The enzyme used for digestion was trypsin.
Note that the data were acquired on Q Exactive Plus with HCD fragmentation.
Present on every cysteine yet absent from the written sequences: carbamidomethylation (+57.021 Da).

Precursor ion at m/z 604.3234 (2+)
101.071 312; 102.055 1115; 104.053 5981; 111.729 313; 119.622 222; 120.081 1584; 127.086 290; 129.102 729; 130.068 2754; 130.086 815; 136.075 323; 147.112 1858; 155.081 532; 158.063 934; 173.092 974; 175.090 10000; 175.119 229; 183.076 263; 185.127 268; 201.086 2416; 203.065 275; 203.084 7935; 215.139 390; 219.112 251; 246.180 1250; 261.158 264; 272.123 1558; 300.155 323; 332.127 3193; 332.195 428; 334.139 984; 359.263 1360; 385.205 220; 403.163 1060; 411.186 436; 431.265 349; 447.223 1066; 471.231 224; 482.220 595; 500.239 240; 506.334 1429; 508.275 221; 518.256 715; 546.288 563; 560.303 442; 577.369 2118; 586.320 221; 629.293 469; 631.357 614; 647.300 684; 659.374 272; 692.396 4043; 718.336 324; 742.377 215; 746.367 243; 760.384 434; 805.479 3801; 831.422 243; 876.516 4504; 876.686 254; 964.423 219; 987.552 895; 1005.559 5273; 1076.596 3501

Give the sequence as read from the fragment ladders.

The neutral mass calculated from the precursor m/z 604.3234 and charge 2+ is 1206.632 Da.

Reading the y ions from the C-terminus, with water plus a proton (19.018) as the start:
y1 147.112: +128.094 = K
y2 246.180: +99.068 = V
y3 359.263: +113.083 = L/I
y4 506.334: +147.071 = F
y5 577.369: +71.035 = A
y6 692.396: +115.027 = D
y7 805.479: +113.083 = L/I
y8 876.516: +71.037 = A
y9 1005.559: +129.043 = E
y10 1076.596: +71.037 = A
Whole peptide (MH+) minus the last y ion: 131.04 = M

Stepping through the b ions from the N-terminus, beginning from a proton (1.007):
b2 203.084: +202.077 = perhaps A + M, or D + S, or T + T (order unknown)
b3 332.127: +129.043 = E
b4 403.163: +71.036 = A

The match is the peptide MAEALDAFLVK. Its calculated mass is 1206.632 Da. Note that the steps do not separate L from I.

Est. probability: 0.99
What each peak is: 102.055 is imm E | 104.053 is imm M | 120.081 is imm F | 129.102 is y1-18 | 130.086 is y1-17 | 147.112 is y1 | 173.092 is int. AE-28 | 175.090 is a2 | 183.076 is int. AE-18 | 185.127 is int. AL | 201.086 is int. AE | 203.084 is b2 | 219.112 is int. AF | 246.180 is y2 | 261.158 is int. FL | 272.123 is int. AEA | 300.155 is int. ALD | 332.127 is b3 | 332.195 is int. AFL | 334.139 is int. DAF | 359.263 is y3 | 385.205 is int. AEAL | 403.163 is b4 | 431.265 is int. AFLV | 447.223 is int. LDAF | 506.334 is y4 | 577.369 is y5 | 692.396 is y6 | 805.479 is y7 | 876.516 is y8 | 987.552 is y9-18 | 1005.559 is y9 | 1076.596 is y10